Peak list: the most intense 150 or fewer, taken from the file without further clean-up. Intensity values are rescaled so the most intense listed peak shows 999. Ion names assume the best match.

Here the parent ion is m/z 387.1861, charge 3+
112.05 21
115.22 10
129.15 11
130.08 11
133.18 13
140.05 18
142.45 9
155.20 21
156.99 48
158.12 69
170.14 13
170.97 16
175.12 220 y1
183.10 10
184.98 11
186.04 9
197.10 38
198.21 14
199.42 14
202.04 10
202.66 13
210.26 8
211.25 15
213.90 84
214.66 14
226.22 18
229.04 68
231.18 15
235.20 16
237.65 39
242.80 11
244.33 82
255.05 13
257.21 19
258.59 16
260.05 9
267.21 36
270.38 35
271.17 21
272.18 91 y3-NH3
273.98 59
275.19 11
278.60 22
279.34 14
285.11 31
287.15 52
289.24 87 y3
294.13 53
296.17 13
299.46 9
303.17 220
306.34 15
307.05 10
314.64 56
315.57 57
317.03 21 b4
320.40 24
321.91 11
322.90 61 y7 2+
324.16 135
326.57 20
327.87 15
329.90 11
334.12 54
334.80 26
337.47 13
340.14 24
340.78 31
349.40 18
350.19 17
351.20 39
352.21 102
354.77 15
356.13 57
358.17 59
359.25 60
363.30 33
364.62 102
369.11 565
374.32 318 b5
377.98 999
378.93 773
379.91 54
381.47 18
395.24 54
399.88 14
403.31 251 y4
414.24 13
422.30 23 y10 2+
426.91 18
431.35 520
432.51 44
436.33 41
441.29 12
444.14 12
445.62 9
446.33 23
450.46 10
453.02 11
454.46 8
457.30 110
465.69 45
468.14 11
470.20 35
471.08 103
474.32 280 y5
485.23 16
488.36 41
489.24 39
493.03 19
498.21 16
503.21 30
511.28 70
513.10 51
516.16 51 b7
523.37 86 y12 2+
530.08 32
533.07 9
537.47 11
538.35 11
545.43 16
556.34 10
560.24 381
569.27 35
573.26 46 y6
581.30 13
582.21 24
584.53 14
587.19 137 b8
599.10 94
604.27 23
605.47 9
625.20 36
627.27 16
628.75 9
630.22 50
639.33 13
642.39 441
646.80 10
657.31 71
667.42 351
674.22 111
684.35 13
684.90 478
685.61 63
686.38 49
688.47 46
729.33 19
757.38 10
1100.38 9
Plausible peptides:
* GGDSGAAAVANGGR	confident
Chemical formula: C44H74N18O19 | Precursor error: -1.1 ppm | Cleavages seen: 9 of 13 | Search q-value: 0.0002 | Taxon: Trichonephila clavipes

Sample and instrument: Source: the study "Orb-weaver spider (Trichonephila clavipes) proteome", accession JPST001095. Sample organism: Trichonephila clavipes. Sample details: material: dragline silk. Enzyme: trypsin. Measurements were performed with LTQ Orbitrap as the instrument. The fragment scans are low resolution (about ±0.5 m/z).